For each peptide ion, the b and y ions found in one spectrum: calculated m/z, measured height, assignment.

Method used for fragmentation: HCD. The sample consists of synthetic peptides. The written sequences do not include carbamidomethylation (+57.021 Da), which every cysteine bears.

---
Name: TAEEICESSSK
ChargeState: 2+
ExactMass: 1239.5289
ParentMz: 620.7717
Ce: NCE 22
mass: [147.113, 173.092, 234.145, 302.135, 321.177, 349.145, 405.687, 408.209, 431.177, 470.208, 534.729, 537.251, 544.261, 570.248, 697.282, 704.292, 810.366, 833.335, 920.367, 939.409, 1007.399, 1068.451, 1139.489]
rel: [5, 100, 8, 44, 16, 2, 9, 23, 48, 1, 68, 24, 30, 15, 93, 5, 50, 4, 3, 47, 1, 71, 3]
annotation: ["y1", "b2", "y2", "b3", "y3", "y6^2", "y7^2", "y4", "b4", "y8^2", "y9^2", "y5", "b5", "y10^2", "y6", "b6", "y7", "b7", "b8", "y8", "b9", "y9", "y10"]

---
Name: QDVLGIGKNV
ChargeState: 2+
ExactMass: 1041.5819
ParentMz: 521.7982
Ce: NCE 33
mass: [118.086, 232.129, 244.093, 265.668, 343.161, 350.721, 360.224, 417.246, 456.245, 463.259, 530.330, 587.351, 626.351, 700.435, 799.504, 811.467, 914.531, 925.510]
rel: [12, 38, 87, 1, 79, 2, 17, 83, 7, 12, 20, 100, 4, 55, 18, 2, 8, 4]
annotation: ["y1", "y2", "b2", "y5^2", "b3", "y7^2", "y3", "y4", "b4", "b9^2", "y5", "y6", "b6", "y7", "y8", "b8", "y9", "b9"]

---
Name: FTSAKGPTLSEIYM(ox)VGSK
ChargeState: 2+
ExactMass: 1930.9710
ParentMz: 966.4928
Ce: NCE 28
mass: [147.113, 234.145, 249.123, 291.166, 336.155, 390.235, 407.193, 535.287, 537.270, 592.309, 698.361, 700.333, 763.400, 771.879, 790.409, 798.919, 813.417, 842.435, 892.959, 893.440, 903.493, 942.460, 990.525, 1029.492, 1119.568, 1142.576, 1232.652, 1340.677, 1397.698, 1525.793]
rel: [3, 7, 10, 29, 8, 20, 25, 41, 13, 39, 3, 20, 48, 3, 3, 17, 8, 35, 6, 7, 15, 10, 4, 26, 8, 9, 16, 42, 100, 7]
annotation: ["y1", "y2", "b2", "y3", "b3", "y4", "b4", "b5", "y5", "b6", "b13^2", "y6", "y14^2", "b14^2", "b8", "y15^2", "y7", "y16^2", "y17^2", "b17^2", "b9", "y8", "b10", "y9", "b11", "y10", "b12", "y12", "y13", "y14"]

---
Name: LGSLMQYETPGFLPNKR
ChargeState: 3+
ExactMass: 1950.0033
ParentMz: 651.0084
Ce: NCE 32
mass: [171.113, 175.119, 209.132, 257.658, 258.145, 314.200, 371.229, 387.735, 416.245, 417.257, 464.772, 502.269, 514.310, 515.296, 579.817, 627.394, 630.328, 661.349, 725.378, 774.462, 790.898, 793.391, 831.484, 847.440, 890.956, 919.467, 922.434, 928.536, 1029.584, 1158.627, 1177.556, 1321.690, 1324.624]
rel: [23, 9, 1, 10, 35, 4, 5, 2, 3, 2, 67, 5, 70, 34, 5, 19, 4, 28, 16, 9, 32, 2, 21, 8, 9, 20, 2, 100, 23, 14, 3, 10, 2]
annotation: ["b2", "y1", "y3^2", "y4^2", "b3", "y5^2", "b4", "y6^2", "y7^2", "y3", "y8^2", "b5", "y4", "y9^2", "y10^2", "y5", "b6", "y11^2", "y12^2", "y6", "y13^2", "b7", "y7", "y14^2", "y15^2", "y16^2", "b8", "y8", "y9", "y10", "b11", "y11", "b12"]

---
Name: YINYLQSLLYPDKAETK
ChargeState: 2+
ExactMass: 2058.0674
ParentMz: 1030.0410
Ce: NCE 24
mass: [147.113, 248.160, 277.155, 377.203, 391.198, 448.240, 554.261, 576.335, 667.345, 691.362, 696.872, 753.414, 788.415, 795.404, 834.946, 882.436, 891.967, 948.509, 951.478, 956.988, 995.520, 1064.562, 1108.604, 1177.646, 1264.678, 1271.667, 1392.737, 1483.747, 1505.821, 1668.884, 1682.879, 1782.927, 1811.921]
rel: [6, 36, 9, 6, 37, 13, 34, 23, 19, 3, 2, 6, 100, 13, 12, 12, 47, 5, 76, 4, 20, 52, 23, 17, 40, 16, 35, 1, 20, 5, 4, 3, 14]
annotation: ["y1", "y2", "b2", "y3", "b3", "y4", "b4", "y5", "b5", "y6", "y12^2", "y13^2", "y7", "b6", "y14^2", "b7", "y15^2", "y16^2", "y8", "b16^2", "b8", "y9", "b9", "y10", "y11", "b10", "y12", "b12", "y13", "y14", "b14", "y15", "b15"]

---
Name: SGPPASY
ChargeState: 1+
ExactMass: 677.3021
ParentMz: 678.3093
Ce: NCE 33
mass: [242.114, 269.113, 339.166, 410.203, 437.203, 497.235, 534.256]
rel: [18, 4, 11, 19, 20, 7, 100]
annotation: ["b3", "y2", "b4", "b5", "y4", "b6", "y5"]

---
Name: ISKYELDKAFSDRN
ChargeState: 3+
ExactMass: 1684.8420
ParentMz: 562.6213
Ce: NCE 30
mass: [133.061, 201.123, 289.162, 319.648, 329.218, 355.167, 404.189, 419.214, 425.221, 476.728, 489.269, 491.221, 524.787, 533.270, 597.791, 621.324, 638.289, 641.838, 679.323, 699.351, 709.326, 734.408, 743.370, 786.886, 837.421, 849.435, 952.448, 977.530, 1065.532, 1194.575, 1357.638]
rel: [6, 16, 12, 3, 5, 2, 6, 16, 2, 6, 4, 36, 12, 13, 20, 7, 56, 12, 82, 2, 48, 5, 48, 100, 9, 10, 8, 3, 4, 3, 2]
annotation: ["y1", "b2", "y2", "y5^2", "b3", "y6^2", "y3", "y7^2", "b7^2", "y8^2", "b8^2", "y4", "b9^2", "y9^2", "y10^2", "b5", "y5", "b11^2", "y11^2", "b12^2", "y6", "b6", "y12^2", "y13^2", "y7", "b7", "y8", "b8", "y9", "y10", "y11"]

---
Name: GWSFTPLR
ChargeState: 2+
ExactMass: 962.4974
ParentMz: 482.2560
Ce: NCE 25
mass: [175.119, 244.108, 331.140, 385.256, 486.303, 633.372, 720.404]
rel: [2, 44, 6, 13, 18, 24, 100]
annotation: ["y1", "b2", "b3", "y3", "y4", "y5", "y6"]

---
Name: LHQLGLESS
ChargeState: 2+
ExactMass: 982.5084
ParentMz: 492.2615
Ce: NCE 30
mass: [106.050, 193.082, 251.150, 275.161, 322.124, 331.703, 379.209, 396.224, 439.740, 492.293, 549.314, 662.398, 791.441, 878.473]
rel: [45, 100, 34, 3, 4, 2, 43, 6, 6, 37, 48, 65, 62, 5]
annotation: ["y1", "y2", "b2", "b5^2", "y3", "b6^2", "b3", "b7^2", "b8^2", "b4", "b5", "b6", "b7", "b8"]

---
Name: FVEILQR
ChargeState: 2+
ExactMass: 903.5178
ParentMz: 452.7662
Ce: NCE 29
mass: [175.119, 247.144, 303.178, 376.187, 416.262, 529.346, 658.388, 757.457]
rel: [6, 17, 5, 6, 14, 23, 100, 14]
annotation: ["y1", "b2", "y2", "b3", "y3", "y4", "y5", "y6"]

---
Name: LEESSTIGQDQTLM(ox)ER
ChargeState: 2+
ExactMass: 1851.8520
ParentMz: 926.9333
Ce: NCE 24
mass: [175.119, 243.134, 304.162, 372.177, 451.197, 459.209, 546.241, 564.281, 603.793, 647.288, 654.317, 665.329, 697.833, 741.349, 760.372, 793.387, 805.870, 817.394, 870.391, 908.414, 945.452, 1036.473, 1060.479, 1093.494, 1188.538, 1206.578, 1289.586, 1307.626, 1394.658, 1402.670, 1481.690, 1610.733]
rel: [4, 14, 5, 10, 12, 8, 3, 7, 2, 8, 2, 10, 2, 4, 9, 9, 9, 2, 1, 19, 3, 12, 2, 100, 2, 22, 2, 12, 9, 1, 6, 3]
annotation: ["y1", "b2", "y2", "b3", "y3", "b4", "b5", "y4", "y10^2", "b6", "y11^2", "y5", "y12^2", "y13^2", "b7", "y6", "y14^2", "b8", "y15^2", "y7", "b9", "y8", "b10", "y9", "b11", "y10", "b12", "y11", "y12", "b13", "y13", "y14"]